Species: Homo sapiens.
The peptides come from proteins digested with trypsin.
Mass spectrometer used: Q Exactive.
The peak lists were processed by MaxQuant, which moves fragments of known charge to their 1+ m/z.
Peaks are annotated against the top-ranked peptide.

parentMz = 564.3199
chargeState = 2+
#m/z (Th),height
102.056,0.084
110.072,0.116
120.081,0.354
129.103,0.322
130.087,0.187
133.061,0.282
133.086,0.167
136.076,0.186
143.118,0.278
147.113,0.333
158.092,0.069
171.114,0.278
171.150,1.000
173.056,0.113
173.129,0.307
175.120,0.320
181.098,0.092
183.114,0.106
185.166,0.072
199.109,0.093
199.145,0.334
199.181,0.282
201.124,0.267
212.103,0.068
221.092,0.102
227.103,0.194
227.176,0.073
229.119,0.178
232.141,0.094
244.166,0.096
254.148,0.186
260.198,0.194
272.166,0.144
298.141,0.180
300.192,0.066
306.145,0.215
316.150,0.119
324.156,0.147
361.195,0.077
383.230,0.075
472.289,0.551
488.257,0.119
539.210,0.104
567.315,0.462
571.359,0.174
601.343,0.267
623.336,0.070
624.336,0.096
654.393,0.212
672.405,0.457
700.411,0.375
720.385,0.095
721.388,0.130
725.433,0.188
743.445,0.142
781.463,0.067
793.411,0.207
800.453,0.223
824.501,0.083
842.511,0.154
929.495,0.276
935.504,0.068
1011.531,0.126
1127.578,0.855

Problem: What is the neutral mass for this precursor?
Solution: 1126.625 Da = 2 × (m/z − 1.00728).

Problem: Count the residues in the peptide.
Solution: It has 11 residues.

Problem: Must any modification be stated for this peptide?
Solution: The answer is no.

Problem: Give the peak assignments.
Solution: 102.056 -> immonium E | 129.103 -> y1-H2O+ | 130.087 -> y1-NH3+ | 147.113 -> y1+ | 171.150 -> a2+ | 199.145 -> b2+ | 212.103 -> internal GGP | 260.198 -> y2+ | 298.141 -> internal VES-H2O | 300.192 -> y5++ | 316.150 -> internal VES | 800.453 -> y8+ | 929.495 -> y9+ | 1011.531 -> y10-NH3+

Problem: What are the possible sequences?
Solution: VVESGGPEILK (prob. 99%)

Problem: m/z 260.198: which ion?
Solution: The ion y2+ gives the peak at m/z 260.198; it corresponds to the last 2 residues (LK), charge 1+.

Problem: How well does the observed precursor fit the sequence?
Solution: Theoretical m/z 564.3190; mass error +1.6 ppm.

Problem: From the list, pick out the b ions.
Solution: b2.

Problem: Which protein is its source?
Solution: HEAT repeat-containing protein 1 (HEATR1, Q9H583), residues 1534 to 1544.